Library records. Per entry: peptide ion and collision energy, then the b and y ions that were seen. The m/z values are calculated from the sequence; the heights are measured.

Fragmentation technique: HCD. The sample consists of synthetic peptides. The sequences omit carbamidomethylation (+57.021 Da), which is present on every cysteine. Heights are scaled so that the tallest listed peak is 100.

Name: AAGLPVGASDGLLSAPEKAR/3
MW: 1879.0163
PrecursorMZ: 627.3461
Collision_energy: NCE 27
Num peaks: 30
143.081 4 b(2)
175.119 1 y(1)
200.103 19 b(3)
246.156 1 y(2)
300.677 1 y(5)^2+
313.187 8 b(4)
374.251 1 y(3)
379.711 1 y(7)^2+
410.240 1 b(5)
436.253 1 y(8)^2+
509.308 1 b(6)
521.306 1 y(10)^2+
578.820 1 y(11)^2+
600.346 5 y(5)
622.336 2 y(12)^2+
657.854 1 y(13)^2+
671.383 2 y(6)
686.365 15 y(14)^2+
735.899 5 y(15)^2+
758.416 5 y(7)
784.426 100 y(16)^2+
840.968 1 y(17)^2+
869.478 5 y(18)^2+
871.500 4 y(8)
984.584 1 y(9)
1041.605 3 y(10)
1156.632 1 y(11)
1243.664 2 y(12)
1314.701 1 y(13)
1371.723 1 y(14)

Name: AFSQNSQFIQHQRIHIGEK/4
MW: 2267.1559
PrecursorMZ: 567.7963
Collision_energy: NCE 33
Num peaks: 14
147.113 79 y(1)
219.113 46 b(2)
333.177 22 y(3)
446.261 17 y(4)
490.785 22 y(8)^2+
559.315 46 y(9)^2+
574.313 17 y(14)^3+
612.327 13 y(15)^3+
623.344 41 y(10)^2+
679.886 44 y(11)^2+
753.420 74 y(12)^2+
817.450 39 y(13)^2+
860.966 51 y(14)^2+
917.987 100 y(15)^2+

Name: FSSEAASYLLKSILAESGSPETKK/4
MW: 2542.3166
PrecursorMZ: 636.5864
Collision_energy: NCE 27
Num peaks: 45
147.113 1 y(1)
235.108 39 b(2)
275.208 1 y(2)
301.679 4 y(5)^2+
322.140 1 b(3)
345.195 2 y(6)^2+
373.706 2 y(7)^2+
376.255 1 y(3)
417.222 11 y(8)^2+
451.182 2 b(4)
481.743 4 y(9)^2+
517.262 5 y(10)^2+
522.219 1 b(5)
529.970 1 y(15)^3+
573.804 28 y(11)^2+
593.257 1 b(6)
602.351 11 y(5)
622.019 2 y(17)^3+
642.827 1 b(12)^2+
651.030 6 y(18)^3+
673.862 4 y(13)^2+
674.709 20 y(19)^3+
689.383 4 y(6)
698.388 43 y(20)^3+
737.909 6 y(14)^2+
741.402 15 y(21)^3+
746.404 12 y(7)
755.911 1 b(14)^2+
770.413 100 y(22)^3+
791.430 1 b(15)^2+
794.451 11 y(15)^2+
799.423 46 y(23)^3+
799.744 61 b(23)^3+
833.436 16 y(8)
843.352 1 b(8)
850.993 7 y(16)^2+
855.951 1 b(16)^2+
932.525 6 y(17)^2+
962.479 7 y(9)
976.041 12 y(18)^2+
1011.560 9 y(19)^2+
1033.516 7 y(10)
1047.078 11 y(20)^2+
1111.599 2 y(21)^2+
1146.600 3 y(11)

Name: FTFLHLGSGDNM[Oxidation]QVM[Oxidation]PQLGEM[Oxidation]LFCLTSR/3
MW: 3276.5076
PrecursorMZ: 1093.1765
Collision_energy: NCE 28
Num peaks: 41
175.119 5 y(1)
249.123 4 b(2)
262.151 12 y(2)
363.199 18 y(3)
396.192 1 b(3)
476.283 9 y(4)
509.276 2 b(4)
522.254 1 y(8)^2+
595.285 3 b(11)^2+
636.313 24 y(5)
646.335 8 b(5)
668.803 12 b(12)^2+
671.828 5 y(11)^2+
732.832 23 b(13)^2+
735.858 2 y(12)^2+
759.419 13 b(6)
782.367 25 b(14)^2+
783.382 24 y(6)
784.384 100 y(13)^2+
816.440 5 b(7)
855.884 15 b(15)^2+
857.902 20 y(14)^2+
896.466 10 y(7)
903.472 4 b(8)
968.440 4 b(17)^2+
1024.982 6 b(18)^2+
1043.501 11 y(8)
1075.521 8 b(10)
1172.544 6 y(9)
1189.564 7 b(11)
1191.532 2 b(21)^2+
1229.565 51 y(10)
1336.599 8 b(12)
1342.649 19 y(11)
1464.658 10 b(13)
1470.708 3 y(12)
1563.726 17 b(14)
1565.727 3 y(27)^2+
1567.761 58 y(13)
1710.761 21 b(15)
1714.796 8 y(14)

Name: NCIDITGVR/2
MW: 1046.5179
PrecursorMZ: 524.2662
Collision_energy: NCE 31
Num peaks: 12
175.119 7 y(1)
274.187 2 y(2)
275.081 44 b(2)
331.209 11 y(3)
388.165 9 b(3)
432.257 29 y(4)
467.245 4 y(8)^2+
503.192 4 b(4)
545.341 31 y(5)
660.367 100 y(6)
773.452 79 y(7)
933.482 4 y(8)

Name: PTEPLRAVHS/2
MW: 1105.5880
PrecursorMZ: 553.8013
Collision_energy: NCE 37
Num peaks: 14
106.050 48 y(1)
199.108 26 b(2)
243.109 27 y(2)
328.150 8 b(3)
383.216 5 b(7)^2+
390.230 9 y(7)^2+
501.280 8 b(9)^2+
505.275 5 y(9)^2+
694.388 6 b(6)
765.425 14 b(7)
779.452 100 y(7)
864.494 37 b(8)
908.495 39 y(8)
1009.543 55 y(9)

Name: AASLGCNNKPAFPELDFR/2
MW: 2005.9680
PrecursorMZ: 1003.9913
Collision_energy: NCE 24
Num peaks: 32
175.119 6 y(1)
230.114 3 b(3)
322.187 100 y(2)
343.198 1 b(4)
437.214 6 y(3)
550.298 8 y(4)
560.250 2 b(6)
674.293 6 b(7)
679.341 1 y(5)
724.370 3 y(12)^2+
776.394 55 y(6)
788.336 7 b(8)
804.385 5 y(13)^2+
832.896 14 y(14)^2+
889.438 12 y(15)^2+
916.431 28 b(9)
923.462 11 y(7)
932.954 23 y(16)^2+
968.473 3 y(17)^2+
994.499 8 y(8)
1013.483 3 b(10)
1084.520 7 b(11)
1091.552 97 y(9)
1219.647 8 y(10)
1231.589 25 b(12)
1333.690 5 y(11)
1447.733 5 y(12)
1457.684 6 b(14)
1570.768 4 b(15)
1664.785 4 y(14)
1685.795 44 b(16)
1832.864 3 b(17)

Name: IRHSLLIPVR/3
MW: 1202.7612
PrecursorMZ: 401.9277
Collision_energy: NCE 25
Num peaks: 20
175.119 10 y(1)
186.124 12 y(3)^2+
204.129 1 b(3)^2+
242.666 3 y(4)^2+
247.645 8 b(4)^2+
270.192 2 b(2)
274.187 3 y(2)
304.187 17 b(5)^2+
360.729 26 b(6)^2+
371.240 100 y(3)
407.251 5 b(3)
417.271 8 b(7)^2+
484.324 26 y(4)
494.283 11 b(4)
597.408 24 y(5)
607.367 27 b(5)
710.492 2 y(6)
720.452 44 b(6)
797.524 1 y(7)
833.536 4 b(7)

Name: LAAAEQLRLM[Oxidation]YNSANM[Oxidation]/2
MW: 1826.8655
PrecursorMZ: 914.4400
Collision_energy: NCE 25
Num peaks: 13
166.053 52 y(1)
185.128 15 b(2)
256.166 29 b(3)
280.096 100 y(2)
327.203 9 b(4)
351.133 28 y(3)
438.165 21 y(4)
584.304 10 b(6)
697.388 14 b(7)
853.489 26 b(8)
966.573 23 b(9)
1113.609 38 b(10)
1276.672 27 b(11)

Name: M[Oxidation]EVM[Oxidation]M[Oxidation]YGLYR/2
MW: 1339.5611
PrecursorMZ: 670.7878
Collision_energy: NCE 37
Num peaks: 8
175.119 93 y(1)
277.085 51 b(2)
338.182 25 y(2)
376.154 56 b(3)
508.288 57 y(4)
671.351 100 y(5)
818.387 44 y(6)
965.422 27 y(7)